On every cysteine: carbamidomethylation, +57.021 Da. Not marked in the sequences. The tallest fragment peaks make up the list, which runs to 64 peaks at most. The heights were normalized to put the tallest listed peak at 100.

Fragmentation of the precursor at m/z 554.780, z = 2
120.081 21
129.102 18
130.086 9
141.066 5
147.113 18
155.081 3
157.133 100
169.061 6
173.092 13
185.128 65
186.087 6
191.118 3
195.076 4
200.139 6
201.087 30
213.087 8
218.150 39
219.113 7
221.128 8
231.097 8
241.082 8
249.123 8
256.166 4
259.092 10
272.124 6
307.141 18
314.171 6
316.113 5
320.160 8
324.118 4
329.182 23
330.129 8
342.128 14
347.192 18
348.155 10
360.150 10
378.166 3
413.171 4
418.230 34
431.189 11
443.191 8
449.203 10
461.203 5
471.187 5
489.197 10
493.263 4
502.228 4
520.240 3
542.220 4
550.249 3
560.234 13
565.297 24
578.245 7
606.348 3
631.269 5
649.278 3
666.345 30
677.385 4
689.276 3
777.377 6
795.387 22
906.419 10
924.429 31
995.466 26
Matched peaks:
mz,ion
157.133,a2
185.128,b2
218.150,y2
418.230,y4
924.429,y8
201.087,AE internal
666.345,y6
995.466,y9
565.297,y5
329.182,y3-H2O
795.387,y7
120.081,imm. F
147.113,y1
129.102,y1-H2O
347.192,y3
173.092,AE-CO internal
906.419,y8-H2O
348.155,FAE internal
259.092,EE internal
449.203,ETFA internal
130.086,y1-NH3
249.123,TF internal
231.097,ET internal
221.128,TF-CO internal
241.082,EE-H2O internal
320.160,TFA internal
330.129,AEE internal
213.087,ET-H2O internal
219.113,FA internal
272.124,AEA internal
314.171,b3
777.377,y7-H2O
200.139,y2-H2O
378.166,ETF internal
191.118,FA-CO internal
Shortlist:
* LAEETFAEAK [high, 99%]
Mods: none; Calculated monoisotopic mass: 1107.5448 Da; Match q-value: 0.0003

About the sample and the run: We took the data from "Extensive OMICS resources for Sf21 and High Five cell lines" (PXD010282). The study's record names Spodoptera frugiperda and Trichoplusia ni. Digestion was done with trypsin. Fragment m/z values are singly charged equivalents where a charge could be assigned, and as recorded otherwise.